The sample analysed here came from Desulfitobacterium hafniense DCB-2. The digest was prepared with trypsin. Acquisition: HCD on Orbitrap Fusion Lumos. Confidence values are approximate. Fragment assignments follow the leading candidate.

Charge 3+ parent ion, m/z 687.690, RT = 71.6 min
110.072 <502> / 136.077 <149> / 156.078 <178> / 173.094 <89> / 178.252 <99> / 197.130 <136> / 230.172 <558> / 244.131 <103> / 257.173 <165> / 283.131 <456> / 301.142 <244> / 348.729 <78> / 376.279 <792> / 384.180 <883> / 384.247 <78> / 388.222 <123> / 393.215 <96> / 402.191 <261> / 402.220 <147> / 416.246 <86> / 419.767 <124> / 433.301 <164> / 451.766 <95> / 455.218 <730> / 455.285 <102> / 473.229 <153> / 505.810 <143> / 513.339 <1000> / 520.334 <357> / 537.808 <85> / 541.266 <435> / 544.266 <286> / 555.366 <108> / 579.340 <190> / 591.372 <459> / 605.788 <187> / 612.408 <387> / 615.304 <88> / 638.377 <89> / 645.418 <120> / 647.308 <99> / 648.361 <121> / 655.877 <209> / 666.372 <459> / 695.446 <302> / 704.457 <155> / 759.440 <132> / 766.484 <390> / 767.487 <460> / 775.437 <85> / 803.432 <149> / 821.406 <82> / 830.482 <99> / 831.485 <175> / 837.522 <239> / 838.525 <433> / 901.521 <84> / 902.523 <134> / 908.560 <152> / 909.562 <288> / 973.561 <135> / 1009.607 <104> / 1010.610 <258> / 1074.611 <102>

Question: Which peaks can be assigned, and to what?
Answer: 376.28 (y1 +K(tmt)); 433.30 (y2 +G); 520.33 (y3 +S); 591.37 (y4 +A); 704.46 (y5 +I); 579.34 (b3 +(tmt)-TFT); 666.37 (b4 +S); 803.43 (b5 +H); 402.22 (b5^2); 541.27 (b7^2 +YD); 605.79 (b8^2 +E); 648.36 (b4-H2O); 393.22 (b5-H2O^2); 638.38 (a4); 775.44 (a5); 110.07 (Imm-H); 136.08 (Imm-Y); 230.17 (tag ion)

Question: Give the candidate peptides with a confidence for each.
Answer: (tmt)-TFTSHYDEM(ox)IASGK(tmt)
Estimated confidence: high, 99%
Close rivals: -

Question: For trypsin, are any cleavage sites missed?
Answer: Count: 0.

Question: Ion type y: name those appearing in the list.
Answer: y1, y2, y3, y4 and y5.